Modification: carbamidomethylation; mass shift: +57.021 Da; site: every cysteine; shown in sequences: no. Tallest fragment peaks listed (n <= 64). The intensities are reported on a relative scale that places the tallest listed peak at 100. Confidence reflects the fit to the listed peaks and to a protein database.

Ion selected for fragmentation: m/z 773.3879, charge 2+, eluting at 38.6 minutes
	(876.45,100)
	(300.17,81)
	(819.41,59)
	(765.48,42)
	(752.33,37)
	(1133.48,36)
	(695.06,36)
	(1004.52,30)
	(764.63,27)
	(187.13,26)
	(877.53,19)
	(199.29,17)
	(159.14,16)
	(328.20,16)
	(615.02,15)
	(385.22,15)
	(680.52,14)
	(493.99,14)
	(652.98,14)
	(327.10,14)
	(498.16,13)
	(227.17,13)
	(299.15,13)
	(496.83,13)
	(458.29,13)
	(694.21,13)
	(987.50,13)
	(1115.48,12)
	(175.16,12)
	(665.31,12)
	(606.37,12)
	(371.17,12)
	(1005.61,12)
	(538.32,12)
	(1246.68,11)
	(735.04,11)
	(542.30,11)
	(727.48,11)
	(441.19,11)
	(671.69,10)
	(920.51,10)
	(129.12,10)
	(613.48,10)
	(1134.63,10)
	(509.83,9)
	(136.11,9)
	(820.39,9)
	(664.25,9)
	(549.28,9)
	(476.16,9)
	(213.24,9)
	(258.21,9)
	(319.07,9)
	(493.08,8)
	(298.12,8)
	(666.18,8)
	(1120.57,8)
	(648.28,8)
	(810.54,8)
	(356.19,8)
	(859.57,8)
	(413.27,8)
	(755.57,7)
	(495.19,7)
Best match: SVLIEQGPGGTTCAR
Estimated confidence: 99%
Modified residues: only the fixed ones; Elemental formula: C63H108N20O23S; Monoisotopic mass: 1544.7617 Da; Mass error: -0.3 ppm; Intensity explained: 53%; Backbone bonds with an ion: 8 of 14; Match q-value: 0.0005; Precursor neutral mass: 1544.761 Da
What each peak is: a2 at 159.14, y1 at 175.16, b2 at 187.13, b3 at 300.17, a4 at 385.22, b4 at 413.27, b5 at 542.30, y6-NH3 at 648.28, y6 at 665.31, y13^2+ at 680.52, b7 at 727.48, parent-H2O^2+ at 764.63, y8 at 819.41, y8 13C at 820.39, y9-NH3 at 859.57, y9 at 876.45, y9 13C at 877.53, b10-H2O at 920.51, y10-NH3 at 987.50, y10 at 1004.52, y10 13C at 1005.61, y11-H2O at 1115.48, y11 at 1133.48, y11 13C at 1134.63, y12 at 1246.68

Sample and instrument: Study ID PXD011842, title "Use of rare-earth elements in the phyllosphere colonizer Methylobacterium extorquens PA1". Species: Methylorubrum extorquens PA1. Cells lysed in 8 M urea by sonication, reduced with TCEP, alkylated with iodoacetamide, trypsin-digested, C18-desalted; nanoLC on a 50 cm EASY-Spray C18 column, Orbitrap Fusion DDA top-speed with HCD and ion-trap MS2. Experimental condition: strain: PA1; material: bacterial cells. Proteins were proteolysed with trypsin. Instrument: Orbitrap Fusion, HCD. MS2 resolution: low (0.5 m/z tolerance).